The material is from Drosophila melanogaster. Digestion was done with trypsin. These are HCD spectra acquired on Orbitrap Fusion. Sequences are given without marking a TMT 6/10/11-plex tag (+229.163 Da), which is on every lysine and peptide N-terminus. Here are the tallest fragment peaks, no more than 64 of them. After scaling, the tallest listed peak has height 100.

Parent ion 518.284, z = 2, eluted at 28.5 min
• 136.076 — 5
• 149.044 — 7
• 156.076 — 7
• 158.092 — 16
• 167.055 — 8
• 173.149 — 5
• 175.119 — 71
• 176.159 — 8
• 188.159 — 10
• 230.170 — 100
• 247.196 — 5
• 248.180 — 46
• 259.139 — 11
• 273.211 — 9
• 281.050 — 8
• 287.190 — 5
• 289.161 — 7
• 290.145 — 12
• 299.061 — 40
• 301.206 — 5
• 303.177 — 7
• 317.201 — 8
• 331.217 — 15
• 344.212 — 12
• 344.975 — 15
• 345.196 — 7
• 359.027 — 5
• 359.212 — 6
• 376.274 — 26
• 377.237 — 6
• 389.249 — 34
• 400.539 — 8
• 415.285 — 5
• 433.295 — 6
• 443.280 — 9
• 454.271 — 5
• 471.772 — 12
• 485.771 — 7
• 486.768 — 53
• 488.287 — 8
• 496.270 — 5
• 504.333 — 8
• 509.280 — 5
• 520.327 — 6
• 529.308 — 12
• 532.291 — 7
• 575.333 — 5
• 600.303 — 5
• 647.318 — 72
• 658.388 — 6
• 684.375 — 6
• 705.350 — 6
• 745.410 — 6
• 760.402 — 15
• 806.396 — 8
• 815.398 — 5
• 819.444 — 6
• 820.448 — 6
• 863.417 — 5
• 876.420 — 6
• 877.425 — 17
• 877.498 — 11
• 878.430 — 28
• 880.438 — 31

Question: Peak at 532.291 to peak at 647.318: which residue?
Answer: Difference 115.027, in line with aspartate (D) (residue mass 115.027).

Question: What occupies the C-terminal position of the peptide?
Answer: Arginine (R)

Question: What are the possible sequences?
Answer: TNSDLTR
Match confidence: 0.95

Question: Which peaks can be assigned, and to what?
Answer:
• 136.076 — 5 unknown
• 149.044 — 7 unknown
• 156.076 — 7 unknown
• 158.092 — 16 y1-NH3
• 167.055 — 8 unknown
• 173.149 — 5 unknown
• 175.119 — 71 y1
• 176.159 — 8 unknown
• 188.159 — 10 unknown
• 230.170 — 100 whole tag
• 247.196 — 5 unknown
• 248.180 — 46 unknown
• 259.139 — 11 y2-NH3
• 273.211 — 9 unknown
• 281.050 — 8 unknown
• 287.190 — 5 unknown
• 289.161 — 7 unknown
• 290.145 — 12 unknown
• 299.061 — 40 unknown
• 301.206 — 5 unknown
• 303.177 — 7 unknown
• 317.201 — 8 unknown
• 331.217 — 15 b1
• 344.212 — 12 unknown
• 344.975 — 15 unknown
• 345.196 — 7 unknown
• 359.027 — 5 unknown
• 359.212 — 6 unknown
• 376.274 — 26 unknown
• 377.237 — 6 unknown
• 389.249 — 34 y3
• 400.539 — 8 unknown
• 415.285 — 5 unknown
• 433.295 — 6 unknown
• 443.280 — 9 unknown
• 454.271 — 5 unknown
• 471.772 — 12 unknown
• 485.771 — 7 unknown
• 486.768 — 53 unknown
• 488.287 — 8 unknown
• 496.270 — 5 unknown
• 504.333 — 8 unknown
• 509.280 — 5 p-H2O++
• 520.327 — 6 unknown
• 529.308 — 12 unknown
• 532.291 — 7 b3
• 575.333 — 5 unknown
• 600.303 — 5 unknown
• 647.318 — 72 b4
• 658.388 — 6 unknown
• 684.375 — 6 unknown
• 705.350 — 6 y6
• 745.410 — 6 unknown
• 760.402 — 15 b5
• 806.396 — 8 unknown
• 815.398 — 5 unknown
• 819.444 — 6 unknown
• 820.448 — 6 unknown
• 863.417 — 5 unknown
• 876.420 — 6 unknown
• 877.425 — 17 unknown
• 877.498 — 11 unknown
• 878.430 — 28 unknown
• 880.438 — 31 unknown

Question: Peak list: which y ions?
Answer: y1, y3 and y6.

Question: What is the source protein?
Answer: NADH-ubiquinone oxidoreductase 75 kDa subunit, mitochondrial (ND-75, Q94511), residues 114 to 120 (not unique: other genes encoding it, 1).

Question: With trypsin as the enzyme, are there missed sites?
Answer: No site was missed.

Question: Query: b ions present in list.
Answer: b1, b3, b4 and b5.